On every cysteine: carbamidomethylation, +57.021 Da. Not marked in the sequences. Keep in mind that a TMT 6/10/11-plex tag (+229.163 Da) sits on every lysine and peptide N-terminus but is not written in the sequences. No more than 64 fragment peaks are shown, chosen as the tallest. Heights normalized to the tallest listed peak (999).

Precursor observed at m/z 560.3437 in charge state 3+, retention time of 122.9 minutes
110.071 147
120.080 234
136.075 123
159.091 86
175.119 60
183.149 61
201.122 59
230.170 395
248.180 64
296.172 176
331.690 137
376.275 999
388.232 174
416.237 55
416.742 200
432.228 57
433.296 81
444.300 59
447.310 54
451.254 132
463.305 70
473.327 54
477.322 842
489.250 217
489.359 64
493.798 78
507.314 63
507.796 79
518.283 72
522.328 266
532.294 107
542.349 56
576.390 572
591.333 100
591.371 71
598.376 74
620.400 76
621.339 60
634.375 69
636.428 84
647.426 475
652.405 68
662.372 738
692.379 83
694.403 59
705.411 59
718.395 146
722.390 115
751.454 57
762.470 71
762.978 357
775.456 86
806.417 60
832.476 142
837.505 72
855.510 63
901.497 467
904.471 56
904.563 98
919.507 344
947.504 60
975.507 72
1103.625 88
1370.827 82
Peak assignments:
* 201.122 = int(SL)
* 230.170 = intact tag
* 376.275 = y1
* 444.300 = b2
* 477.322 = y2
* 576.390 = y3
* 591.333 = b3
* 598.376 = b4-CH4SO
* 634.375 = a4
* 647.426 = y4
* 662.372 = b4
* 775.456 = b5
* 832.476 = b6
* 855.510 = b7-CH4SO
* 901.497 = b7-H2O
* 904.563 = y7
* 919.507 = b7
* 1103.625 = b9
Interpretation: TLM[+15.9949]ALGSLAVTK, probability 0.99
Mass error: -0.7 ppm
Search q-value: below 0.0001
Source protein: Transgelin (TAGLN, A0ABI8ADB1)
Organism: Felis catus
Neutral mass: 1678.009 Da

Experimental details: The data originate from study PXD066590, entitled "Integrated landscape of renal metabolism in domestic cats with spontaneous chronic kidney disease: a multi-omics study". The sample comes from Felis catus. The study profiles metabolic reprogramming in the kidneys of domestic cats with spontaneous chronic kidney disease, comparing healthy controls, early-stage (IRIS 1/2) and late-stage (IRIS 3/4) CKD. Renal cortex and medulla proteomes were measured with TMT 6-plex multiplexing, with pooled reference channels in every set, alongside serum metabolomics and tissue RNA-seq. Experimental condition: material: kidney cortex. Proteolysis was carried out with trypsin. Spectrometer: Orbitrap Fusion Lumos.